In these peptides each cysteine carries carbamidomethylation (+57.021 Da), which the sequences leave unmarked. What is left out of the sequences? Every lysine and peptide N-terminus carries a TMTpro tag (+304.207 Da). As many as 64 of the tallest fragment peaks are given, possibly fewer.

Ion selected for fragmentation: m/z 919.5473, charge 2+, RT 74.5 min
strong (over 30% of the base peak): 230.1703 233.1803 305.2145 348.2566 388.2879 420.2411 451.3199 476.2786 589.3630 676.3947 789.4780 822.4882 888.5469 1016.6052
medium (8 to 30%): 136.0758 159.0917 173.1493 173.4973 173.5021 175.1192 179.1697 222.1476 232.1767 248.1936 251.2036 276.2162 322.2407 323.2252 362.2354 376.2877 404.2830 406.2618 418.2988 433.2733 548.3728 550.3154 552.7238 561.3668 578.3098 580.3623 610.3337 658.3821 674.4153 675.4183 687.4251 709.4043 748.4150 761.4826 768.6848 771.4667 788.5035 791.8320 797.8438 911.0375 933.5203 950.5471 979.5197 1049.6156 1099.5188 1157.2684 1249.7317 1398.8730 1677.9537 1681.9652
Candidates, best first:
#1 GNISIVQLEEK | 99%
Modified residues: only the fixed ones
Elemental formula: C69[13C]14H142N16[15N]4O25
Calculated monoisotopic mass: 1837.0806 Da
Mass error: -0.3 ppm
Share of listed intensity explained: 50%
Order not fixed by the main ion series: none
Fragment matches: 451.3199 = y1 | 676.3947 = b4 | 305.2145 = tag ion | 789.4780 = b5 | 888.5469 = b6 | 476.2786 = b2 | 1016.6052 = b7 | 822.4882 = y4 | 589.3630 = b3 | 580.3623 = y2 | 709.4043 = y3 | 761.4826 = a5 | 950.5471 = y5 | 1049.6156 = y6 | 561.3668 = a3 | 1249.7317 = y8 | 658.3821 = b4-H2O | 933.5203 = y5-NH3 | 362.2354 = b1 | 771.4667 = b5-H2O | 911.0375 = precursor-NH3²⁺

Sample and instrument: Organism of origin: Rattus norvegicus. Experimental condition: material: whole brain. For digestion, trypsin was used. Fragmentation: HCD; instrument: Orbitrap Fusion.